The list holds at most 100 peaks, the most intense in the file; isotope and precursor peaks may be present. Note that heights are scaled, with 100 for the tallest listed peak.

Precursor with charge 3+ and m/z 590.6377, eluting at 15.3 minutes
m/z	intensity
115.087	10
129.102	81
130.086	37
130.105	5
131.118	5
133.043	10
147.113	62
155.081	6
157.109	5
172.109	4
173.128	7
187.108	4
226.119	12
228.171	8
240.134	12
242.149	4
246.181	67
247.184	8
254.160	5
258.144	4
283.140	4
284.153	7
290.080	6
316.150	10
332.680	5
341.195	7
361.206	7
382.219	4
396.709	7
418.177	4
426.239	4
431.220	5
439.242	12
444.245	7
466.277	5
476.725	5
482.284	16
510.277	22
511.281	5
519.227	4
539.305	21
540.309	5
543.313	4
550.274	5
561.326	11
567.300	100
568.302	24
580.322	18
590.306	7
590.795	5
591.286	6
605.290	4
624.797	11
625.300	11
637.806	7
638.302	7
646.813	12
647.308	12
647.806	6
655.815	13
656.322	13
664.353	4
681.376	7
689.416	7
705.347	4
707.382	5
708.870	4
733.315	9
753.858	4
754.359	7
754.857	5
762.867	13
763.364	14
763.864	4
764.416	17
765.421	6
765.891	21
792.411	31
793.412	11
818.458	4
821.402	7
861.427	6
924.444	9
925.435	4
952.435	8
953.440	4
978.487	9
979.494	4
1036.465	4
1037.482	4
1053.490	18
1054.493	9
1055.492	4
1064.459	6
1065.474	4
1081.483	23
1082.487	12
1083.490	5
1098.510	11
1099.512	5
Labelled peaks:
129.102  y1-H2O
130.086  y1-NH3
130.105  y1-H2O isotope
133.043  C(cam) immonium
147.113  y1
155.081  internal-PG
226.119  internal-PQ
228.171  y2-H2O
240.134  internal-EK-H2O
246.181  y2
247.184  y2 isotope
254.160  b2
258.144  internal-EK
283.140  internal-GPQ
284.153  b7++
290.080  internal-C[Carbamidomethyl]E
316.150  internal-TVD
332.680  b8++
361.206  y3
382.219  b4
396.709  b9++
418.177  internal-C[Carbamidomethyl]EK
439.242  b5
444.245  internal-KTVD
476.725  b10++
482.284  a6
510.277  b6
511.281  b6 isotope
519.227  internal-C[Carbamidomethyl]EKT
539.305  a7
540.309  a7 isotope
543.313  y5-H2O
550.274  b7-NH3
561.326  y5
567.300  b7
568.302  b7 isotope
605.290  b12++
646.813  b13-H2O++
647.308  b13-NH3++
647.806  b13-NH3++ isotope
655.815  b13++
656.322  b13++ isotope
664.353  b8
689.416  y6
705.347  b14++
753.858  b15-H2O++
754.359  b15-NH3++
754.857  b15-NH3++ isotope
762.867  b15++
763.364  b15++ isotope
763.864  b15++ 2nd isotope
764.416  a9
765.421  a9 isotope
792.411  b9
793.412  b9 isotope
818.458  y7
924.444  a10
952.435  b10
953.440  b10 isotope
978.487  y8
979.494  y8 isotope
1053.490  a11
1054.493  a11 isotope
1055.492  a11 2nd isotope
1064.459  b11-NH3
1081.483  b11
1082.487  b11 isotope
1083.490  b11 2nd isotope
Putative peptide: RPGAGAGPQC[Carbamidomethyl]EKTVDVK
Match confidence: 99%
Modified residues: carbamidomethylation on C10
Calculated mass: 1768.8890 Da
Precursor error: +1.3 ppm
Intensity explained: 80%
Backbone bonds with an ion: 14 of 16

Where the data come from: Sample details: run type: standard. Method used for fragmentation: HCD. The peptides are synthetic standards.